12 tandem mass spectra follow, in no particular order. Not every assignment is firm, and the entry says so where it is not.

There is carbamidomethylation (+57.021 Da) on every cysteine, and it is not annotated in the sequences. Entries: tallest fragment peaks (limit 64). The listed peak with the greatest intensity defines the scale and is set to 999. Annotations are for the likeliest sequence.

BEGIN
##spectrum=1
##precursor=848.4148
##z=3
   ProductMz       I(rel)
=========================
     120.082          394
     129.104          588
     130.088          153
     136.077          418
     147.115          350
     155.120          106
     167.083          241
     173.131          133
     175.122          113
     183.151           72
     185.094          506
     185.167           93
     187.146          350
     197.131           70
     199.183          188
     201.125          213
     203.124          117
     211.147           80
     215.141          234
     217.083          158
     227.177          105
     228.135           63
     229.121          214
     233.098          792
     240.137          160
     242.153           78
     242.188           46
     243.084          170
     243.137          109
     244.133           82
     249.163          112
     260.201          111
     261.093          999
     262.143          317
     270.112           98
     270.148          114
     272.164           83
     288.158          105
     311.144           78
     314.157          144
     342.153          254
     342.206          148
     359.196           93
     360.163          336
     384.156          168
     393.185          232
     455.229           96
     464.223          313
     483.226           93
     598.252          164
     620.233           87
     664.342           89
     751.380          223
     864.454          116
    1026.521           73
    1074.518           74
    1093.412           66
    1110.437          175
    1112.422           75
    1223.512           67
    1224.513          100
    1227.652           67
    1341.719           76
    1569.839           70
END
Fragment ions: none made
Top candidate: none found

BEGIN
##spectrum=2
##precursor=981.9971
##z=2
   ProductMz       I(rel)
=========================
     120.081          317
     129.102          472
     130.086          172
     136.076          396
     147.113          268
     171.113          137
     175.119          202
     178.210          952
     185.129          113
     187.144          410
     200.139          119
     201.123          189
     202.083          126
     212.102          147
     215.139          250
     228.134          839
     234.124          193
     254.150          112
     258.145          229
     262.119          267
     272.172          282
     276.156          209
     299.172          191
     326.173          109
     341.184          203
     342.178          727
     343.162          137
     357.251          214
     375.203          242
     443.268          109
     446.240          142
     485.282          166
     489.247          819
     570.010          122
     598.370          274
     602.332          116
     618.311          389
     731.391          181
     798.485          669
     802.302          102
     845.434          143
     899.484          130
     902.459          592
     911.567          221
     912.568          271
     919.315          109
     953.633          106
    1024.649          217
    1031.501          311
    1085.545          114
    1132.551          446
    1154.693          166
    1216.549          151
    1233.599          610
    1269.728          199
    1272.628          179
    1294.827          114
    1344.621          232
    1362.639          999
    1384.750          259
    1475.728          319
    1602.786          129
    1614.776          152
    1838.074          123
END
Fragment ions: 147.113 y(1), 276.156 y(2), 618.311 y(5), 731.391 y(6), 845.434 y(7), 902.459 y(8), 1031.501 y(9), 1132.551 y(10), 1233.599 y(11), 129.102 y(1)-H2O, 130.086 y(1)-NH3, 258.145 y(2)-H2O, 1344.621 y(12)-NH3, 342.178 int. NLN, 343.162 int. NEV, 120.081 imm. F
Top candidate: (+42.01)-AIN(+0.98)FIQTTEGNLNEVEK [50%]; alternatively (+42.01)-AINFIQTTEGNLNEVEK selected as M+1 [30%]; alternatively (+42.01)-AINFIQ(+0.98)TTEGNLNEVEK [10%]

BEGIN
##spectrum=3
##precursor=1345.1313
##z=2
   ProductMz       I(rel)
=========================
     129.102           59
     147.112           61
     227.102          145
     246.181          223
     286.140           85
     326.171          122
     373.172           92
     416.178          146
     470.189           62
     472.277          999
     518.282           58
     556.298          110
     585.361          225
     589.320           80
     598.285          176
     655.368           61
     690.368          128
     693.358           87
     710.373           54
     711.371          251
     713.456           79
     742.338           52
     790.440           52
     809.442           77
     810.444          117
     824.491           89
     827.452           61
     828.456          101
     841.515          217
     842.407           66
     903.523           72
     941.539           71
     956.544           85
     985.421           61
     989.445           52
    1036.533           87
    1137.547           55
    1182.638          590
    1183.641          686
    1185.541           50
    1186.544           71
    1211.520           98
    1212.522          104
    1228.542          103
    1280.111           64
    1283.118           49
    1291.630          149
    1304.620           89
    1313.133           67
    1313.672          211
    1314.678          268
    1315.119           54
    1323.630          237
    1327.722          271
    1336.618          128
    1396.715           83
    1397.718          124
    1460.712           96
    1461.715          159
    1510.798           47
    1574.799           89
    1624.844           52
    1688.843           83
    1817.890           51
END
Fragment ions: none made
Top candidate: not identified

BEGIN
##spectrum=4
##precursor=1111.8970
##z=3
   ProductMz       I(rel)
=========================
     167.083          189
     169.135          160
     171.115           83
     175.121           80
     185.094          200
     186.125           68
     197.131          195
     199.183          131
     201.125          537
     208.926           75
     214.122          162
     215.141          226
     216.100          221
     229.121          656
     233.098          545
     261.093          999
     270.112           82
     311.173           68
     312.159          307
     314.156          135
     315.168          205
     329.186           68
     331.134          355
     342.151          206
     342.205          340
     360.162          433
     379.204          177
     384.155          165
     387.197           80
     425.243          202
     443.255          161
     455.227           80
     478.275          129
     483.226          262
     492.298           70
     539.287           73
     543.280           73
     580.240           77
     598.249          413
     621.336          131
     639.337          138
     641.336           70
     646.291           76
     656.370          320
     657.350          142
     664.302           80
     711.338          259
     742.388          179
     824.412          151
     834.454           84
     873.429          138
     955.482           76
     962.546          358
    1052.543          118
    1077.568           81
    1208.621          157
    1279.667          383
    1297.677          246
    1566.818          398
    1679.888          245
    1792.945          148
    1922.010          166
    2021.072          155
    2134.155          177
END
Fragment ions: 175.121 y(1), 492.298 y(4), 621.336 y(5), 311.173 y(5)^2, 834.454 y(7), 962.546 y(8), 1077.568 y(9), 539.287 y(9)^2, 1208.621 y(10), 1279.667 y(11), 1566.818 y(14), 1679.888 y(15), 1792.945 y(16), 1922.010 y(17), 2021.072 y(18), 2134.155 y(19), 342.151 b(3), 314.156 a(3), 270.112 int. PGD, 342.205 int. DII, 384.155 int. PGDN, 443.255 int. ELIS, 483.226 int. PGDNV, 598.249 int. PGDNVD
Top candidate: (-18.01)-EMVM(+15.99)PGDNVDIIVELISSIAMDKNVEFAVR selected as M+1 [70%]; alternatively (-18.01)-EMVM(+15.99)PGDN(+0.98)VDIIVELISSIAMDKNVEFAVR [25%]
Either deamidation, or the instrument picked a heavier isotope.

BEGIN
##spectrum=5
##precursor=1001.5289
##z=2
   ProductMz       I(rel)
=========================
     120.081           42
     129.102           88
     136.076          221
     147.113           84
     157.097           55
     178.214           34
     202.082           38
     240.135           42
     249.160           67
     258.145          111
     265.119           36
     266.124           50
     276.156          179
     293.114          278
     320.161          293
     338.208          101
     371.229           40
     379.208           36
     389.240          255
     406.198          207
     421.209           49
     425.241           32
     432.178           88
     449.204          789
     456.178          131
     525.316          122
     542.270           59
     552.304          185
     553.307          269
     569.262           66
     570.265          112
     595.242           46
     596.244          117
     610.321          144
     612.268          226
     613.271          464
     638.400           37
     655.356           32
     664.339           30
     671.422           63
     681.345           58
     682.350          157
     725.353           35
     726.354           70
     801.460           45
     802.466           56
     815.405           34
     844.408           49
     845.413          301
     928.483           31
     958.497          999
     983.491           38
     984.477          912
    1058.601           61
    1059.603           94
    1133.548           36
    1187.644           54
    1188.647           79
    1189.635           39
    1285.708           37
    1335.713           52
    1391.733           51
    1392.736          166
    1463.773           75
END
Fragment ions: 147.113 y(1), 525.316 y(4), 638.400 y(5), 801.460 y(6), 1058.601 y(9), 1187.644 y(10), 1391.733 y(12), 338.208 b(3), 425.241 b(4), 610.321 b(6), 129.102 y(1)-H2O, 371.229 y(3)-NH3, 120.081 imm. F, 136.076 imm. Y, 802.466 y(6) M+1, 1059.603 y(9) M+1, 1188.647 y(10) M+1, 1189.635 y(10) M+2, 1392.736 y(12) M+1
Top candidate: (-17.03)-QIISNAGFEGSIYIHQIK selected as M+1 [85%]

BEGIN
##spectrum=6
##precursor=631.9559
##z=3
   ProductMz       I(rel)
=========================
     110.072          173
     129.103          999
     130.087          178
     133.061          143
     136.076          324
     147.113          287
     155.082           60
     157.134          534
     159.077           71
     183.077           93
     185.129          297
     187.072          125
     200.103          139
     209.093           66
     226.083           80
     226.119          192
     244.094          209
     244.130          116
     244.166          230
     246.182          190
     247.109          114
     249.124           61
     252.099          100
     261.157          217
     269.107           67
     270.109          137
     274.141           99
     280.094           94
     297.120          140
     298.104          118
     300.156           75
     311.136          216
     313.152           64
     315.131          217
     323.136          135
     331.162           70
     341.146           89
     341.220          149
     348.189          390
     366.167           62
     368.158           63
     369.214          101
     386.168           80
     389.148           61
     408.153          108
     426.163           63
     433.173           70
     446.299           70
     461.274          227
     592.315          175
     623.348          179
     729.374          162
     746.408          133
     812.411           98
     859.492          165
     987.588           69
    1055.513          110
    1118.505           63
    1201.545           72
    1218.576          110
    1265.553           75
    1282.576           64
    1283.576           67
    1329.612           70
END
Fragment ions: none made
Top candidate: unidentified

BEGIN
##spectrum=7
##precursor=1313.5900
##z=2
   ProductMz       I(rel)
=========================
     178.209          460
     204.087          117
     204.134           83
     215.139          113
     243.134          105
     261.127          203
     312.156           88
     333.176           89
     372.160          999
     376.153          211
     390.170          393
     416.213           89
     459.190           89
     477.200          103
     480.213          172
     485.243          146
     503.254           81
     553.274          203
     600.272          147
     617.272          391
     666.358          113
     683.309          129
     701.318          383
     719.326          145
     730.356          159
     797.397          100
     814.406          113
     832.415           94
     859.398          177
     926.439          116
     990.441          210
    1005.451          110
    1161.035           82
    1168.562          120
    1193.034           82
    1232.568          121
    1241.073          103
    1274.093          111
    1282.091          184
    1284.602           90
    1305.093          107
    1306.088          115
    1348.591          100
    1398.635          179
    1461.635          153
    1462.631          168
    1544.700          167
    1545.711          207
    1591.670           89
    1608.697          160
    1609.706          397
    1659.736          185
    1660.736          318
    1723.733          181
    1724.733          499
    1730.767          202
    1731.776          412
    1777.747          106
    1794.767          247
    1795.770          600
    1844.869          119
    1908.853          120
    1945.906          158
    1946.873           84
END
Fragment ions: 204.134 y(2), 333.176 y(3), 480.213 y(4), 617.272 y(5), 730.356 y(6), 859.398 y(7), 990.441 y(8), 1232.568 y(10), 1461.635 y(12), 1608.697 y(13), 1723.733 y(14), 1794.767 y(15), 243.134 b(2), 390.170 b(3), 503.254 b(4), 719.326 b(6), 832.415 b(7), 416.213 y(4)-CH4SO, 553.274 y(5)-CH4SO, 666.358 y(6)-CH4SO, 926.439 y(8)-CH4SO, 1168.562 y(10)-CH4SO, 1544.700 y(13)-CH4SO, 1591.670 y(13)-NH3, 1659.736 y(14)-CH4SO, 1730.767 y(15)-CH4SO, 1777.747 y(15)-NH3, 372.160 b(3)-H2O, 485.243 b(4)-H2O, 600.272 b(5)-H2O, 701.318 b(6)-H2O, 814.406 b(7)-H2O, 1945.906 b(17)-CH4SO, 215.139 a(2), 261.127 int. IM(+15.99), 376.153 int. M(+15.99)LD, 477.200 int. M(+15.99)LDT, 1462.631 y(12) M+1, 1545.711 y(13)-CH4SO M+1, 1660.736 y(14)-CH4SO M+1, 1731.776 y(15)-CH4SO M+1
Top candidate: EIM(+15.99)LDTLADFNDELMELHM(+15.99)EGK [99%]

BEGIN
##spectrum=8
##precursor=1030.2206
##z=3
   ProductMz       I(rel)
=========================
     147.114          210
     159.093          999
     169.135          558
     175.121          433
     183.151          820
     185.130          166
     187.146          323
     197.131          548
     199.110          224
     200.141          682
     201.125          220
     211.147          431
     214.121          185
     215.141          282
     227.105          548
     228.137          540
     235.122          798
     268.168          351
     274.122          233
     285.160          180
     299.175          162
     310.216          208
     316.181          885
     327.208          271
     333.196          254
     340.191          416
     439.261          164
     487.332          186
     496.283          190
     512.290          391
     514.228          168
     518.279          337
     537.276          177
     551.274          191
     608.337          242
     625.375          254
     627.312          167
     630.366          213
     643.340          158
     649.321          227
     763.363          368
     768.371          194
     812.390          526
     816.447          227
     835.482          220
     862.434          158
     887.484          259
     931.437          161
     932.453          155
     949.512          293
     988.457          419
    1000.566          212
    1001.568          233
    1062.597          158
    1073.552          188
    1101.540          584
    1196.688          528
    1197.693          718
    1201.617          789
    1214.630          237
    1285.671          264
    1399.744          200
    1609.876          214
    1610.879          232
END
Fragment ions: none made
Top candidate: unassigned

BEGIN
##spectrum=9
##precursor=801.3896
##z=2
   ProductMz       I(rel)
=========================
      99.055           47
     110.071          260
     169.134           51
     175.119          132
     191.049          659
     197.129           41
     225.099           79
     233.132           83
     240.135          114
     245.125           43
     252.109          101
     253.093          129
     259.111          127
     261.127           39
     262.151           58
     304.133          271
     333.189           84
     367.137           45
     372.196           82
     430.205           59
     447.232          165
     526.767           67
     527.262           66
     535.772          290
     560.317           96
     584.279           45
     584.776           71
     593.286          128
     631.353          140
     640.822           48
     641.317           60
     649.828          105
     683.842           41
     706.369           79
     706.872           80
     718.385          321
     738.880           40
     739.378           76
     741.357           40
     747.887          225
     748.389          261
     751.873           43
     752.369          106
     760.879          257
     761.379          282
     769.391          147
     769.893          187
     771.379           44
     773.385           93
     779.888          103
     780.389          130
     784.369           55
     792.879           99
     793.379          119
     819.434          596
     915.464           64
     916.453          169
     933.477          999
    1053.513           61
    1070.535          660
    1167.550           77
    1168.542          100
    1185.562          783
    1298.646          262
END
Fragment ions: 175.119 y(1), 262.151 y(2), 333.189 y(3), 447.232 y(4), 560.317 y(5), 631.353 y(6), 718.385 y(7), 819.434 y(8), 933.477 y(9), 1070.535 y(10), 535.772 y(10)^2, 1185.562 y(11), 593.286 y(11)^2, 1298.646 y(12), 649.828 y(12)^2, 706.369 y(13)^2, 245.125 y(2)-NH3, 430.205 y(4)-NH3, 915.464 y(9)-H2O, 916.453 y(9)-NH3, 1053.513 y(10)-NH3, 526.767 y(10)-H2O^2, 527.262 y(10)-NH3^2, 1167.550 y(11)-H2O, 1168.542 y(11)-NH3, 584.279 y(11)-H2O^2, 584.776 y(11)-NH3^2, 640.822 y(12)-H2O^2, 641.317 y(12)-NH3^2, 225.099 int. N(+0.98)H-CO, 252.109 int. HN, 253.093 int. N(+0.98)H, 367.137 int. N(+0.98)HN, 110.071 imm. H, 706.872 y(13)^2 M+1
Top candidate: (+42.01)-M(+15.99)IIN(+0.98)HNTSAINASR selected as M+1 [99%]

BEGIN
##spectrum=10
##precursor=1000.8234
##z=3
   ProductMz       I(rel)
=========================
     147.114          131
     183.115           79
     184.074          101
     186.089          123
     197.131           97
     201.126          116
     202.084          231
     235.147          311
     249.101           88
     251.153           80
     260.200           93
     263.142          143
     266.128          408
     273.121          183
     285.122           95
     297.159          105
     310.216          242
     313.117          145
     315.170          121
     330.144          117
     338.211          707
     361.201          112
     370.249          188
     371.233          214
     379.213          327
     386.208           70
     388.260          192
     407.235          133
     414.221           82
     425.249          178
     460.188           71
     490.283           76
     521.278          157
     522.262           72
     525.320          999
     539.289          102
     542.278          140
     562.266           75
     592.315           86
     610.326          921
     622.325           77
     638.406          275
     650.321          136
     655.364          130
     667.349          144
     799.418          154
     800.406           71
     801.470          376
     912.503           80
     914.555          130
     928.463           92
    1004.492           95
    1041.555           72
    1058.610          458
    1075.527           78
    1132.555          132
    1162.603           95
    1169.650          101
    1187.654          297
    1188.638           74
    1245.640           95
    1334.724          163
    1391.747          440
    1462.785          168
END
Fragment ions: none made
Top candidate: none found

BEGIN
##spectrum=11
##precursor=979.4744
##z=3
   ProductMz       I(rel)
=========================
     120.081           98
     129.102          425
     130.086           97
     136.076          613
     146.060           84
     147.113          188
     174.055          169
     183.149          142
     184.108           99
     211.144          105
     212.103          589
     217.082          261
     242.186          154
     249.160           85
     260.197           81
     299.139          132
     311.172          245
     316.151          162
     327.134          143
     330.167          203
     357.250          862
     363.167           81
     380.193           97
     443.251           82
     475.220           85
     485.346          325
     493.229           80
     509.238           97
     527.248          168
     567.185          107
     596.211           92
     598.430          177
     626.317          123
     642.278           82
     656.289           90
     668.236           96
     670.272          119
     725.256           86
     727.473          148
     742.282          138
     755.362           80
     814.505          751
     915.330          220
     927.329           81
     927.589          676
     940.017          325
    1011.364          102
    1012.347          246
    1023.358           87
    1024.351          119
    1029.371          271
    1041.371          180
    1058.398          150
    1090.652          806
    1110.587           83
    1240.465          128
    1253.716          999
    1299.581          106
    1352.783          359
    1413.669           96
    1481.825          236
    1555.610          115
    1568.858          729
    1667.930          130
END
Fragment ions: none made
Top candidate: unassigned

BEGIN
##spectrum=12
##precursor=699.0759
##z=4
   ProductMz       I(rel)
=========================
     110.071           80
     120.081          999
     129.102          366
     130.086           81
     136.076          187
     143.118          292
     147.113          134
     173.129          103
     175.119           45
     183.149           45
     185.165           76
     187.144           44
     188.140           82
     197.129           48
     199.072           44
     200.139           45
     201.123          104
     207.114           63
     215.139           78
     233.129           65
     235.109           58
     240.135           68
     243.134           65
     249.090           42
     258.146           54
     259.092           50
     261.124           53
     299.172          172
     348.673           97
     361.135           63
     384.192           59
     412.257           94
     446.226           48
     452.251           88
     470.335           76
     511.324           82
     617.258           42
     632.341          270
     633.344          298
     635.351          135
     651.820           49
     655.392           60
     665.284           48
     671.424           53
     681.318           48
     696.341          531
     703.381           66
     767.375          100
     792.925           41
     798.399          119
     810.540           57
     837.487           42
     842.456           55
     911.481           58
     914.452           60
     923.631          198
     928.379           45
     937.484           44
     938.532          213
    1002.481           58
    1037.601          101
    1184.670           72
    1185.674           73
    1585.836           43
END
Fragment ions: none made
Top candidate: none found

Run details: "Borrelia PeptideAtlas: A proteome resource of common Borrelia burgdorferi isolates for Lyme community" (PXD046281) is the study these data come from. Origin (species): Borreliella burgdorferi.